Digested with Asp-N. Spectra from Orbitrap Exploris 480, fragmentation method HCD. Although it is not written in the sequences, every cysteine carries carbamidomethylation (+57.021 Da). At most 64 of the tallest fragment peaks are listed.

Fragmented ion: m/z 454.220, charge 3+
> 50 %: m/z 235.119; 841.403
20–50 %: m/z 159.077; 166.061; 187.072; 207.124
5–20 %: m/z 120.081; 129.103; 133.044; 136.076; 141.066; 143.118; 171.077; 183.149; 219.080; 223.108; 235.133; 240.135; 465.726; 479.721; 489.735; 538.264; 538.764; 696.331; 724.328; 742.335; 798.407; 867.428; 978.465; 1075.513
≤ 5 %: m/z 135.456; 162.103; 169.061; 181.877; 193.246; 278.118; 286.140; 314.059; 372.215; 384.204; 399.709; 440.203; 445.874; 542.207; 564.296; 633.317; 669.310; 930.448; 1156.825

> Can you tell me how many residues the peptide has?
A total of 11 residues.

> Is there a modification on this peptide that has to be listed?
None.

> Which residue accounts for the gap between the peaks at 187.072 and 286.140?
Taking the difference yields 99.068, in agreement with valine (V), residue mass 99.068.

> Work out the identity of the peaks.
841.403,y6
235.119,internal-PH
159.077,a2
187.072,b2
207.124,internal-PH-CO
489.735,y7++
978.465,y7
538.764,y8++ isotope
133.044,imm(C(cam))
538.264,y8++
136.076,imm(Y)
724.328,internal-PRFYC
120.081,imm(F)
798.407,internal-PHPRFY
1075.513,y8
286.140,b3
278.118,y2
564.296,internal-PRFY
169.061,b2-H2O

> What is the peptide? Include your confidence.
DAVPHPRFYCV (very high)

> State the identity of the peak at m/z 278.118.
The ion y2 accounts for m/z 278.118: the last 2 residues (CV), charge 1+.